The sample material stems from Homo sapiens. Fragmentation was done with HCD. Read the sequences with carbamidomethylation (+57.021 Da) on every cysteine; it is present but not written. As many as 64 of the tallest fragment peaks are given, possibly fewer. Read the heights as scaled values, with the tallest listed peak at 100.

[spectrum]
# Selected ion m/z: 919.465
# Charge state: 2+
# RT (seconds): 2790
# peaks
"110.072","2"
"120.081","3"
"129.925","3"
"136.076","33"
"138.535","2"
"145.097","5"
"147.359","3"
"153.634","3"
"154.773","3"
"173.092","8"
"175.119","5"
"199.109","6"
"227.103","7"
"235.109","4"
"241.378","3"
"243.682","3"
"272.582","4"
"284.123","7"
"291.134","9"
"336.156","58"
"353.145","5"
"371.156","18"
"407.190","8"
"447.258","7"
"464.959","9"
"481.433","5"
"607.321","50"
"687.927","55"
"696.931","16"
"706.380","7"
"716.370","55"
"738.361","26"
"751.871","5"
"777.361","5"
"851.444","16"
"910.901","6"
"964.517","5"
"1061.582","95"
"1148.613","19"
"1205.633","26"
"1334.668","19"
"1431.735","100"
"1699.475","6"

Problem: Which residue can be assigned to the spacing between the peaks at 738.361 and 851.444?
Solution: Taking the difference yields 113.083, in agreement with leucine or isoleucine (L/I), residue mass 113.084.

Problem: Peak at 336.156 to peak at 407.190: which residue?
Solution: The observed gap, 71.034, agrees with the residue mass of alanine (A), 71.037.

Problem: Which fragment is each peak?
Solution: 175.119 y1 +R, 607.321 y5, 738.361 y6 +M, 851.444 y7 +L, 1061.582 y9 +PI, 1148.613 y10 +S, 1205.633 y11 +G, 1334.668 y12 +E, 1431.735 y13 +P, 716.370 y13++, 173.092 b2 +TA, 336.156 b3 +Y, 407.190 b4 +A, 145.097 a2, 199.109 int. PE-CO, 227.103 int. PE, 235.109 int. AY, 284.123 int. PEG, 371.156 int. PEGS, 136.076 imm. Y

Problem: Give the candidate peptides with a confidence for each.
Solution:
  TAYAPEGSPILMPAYTR (prob. 0.99)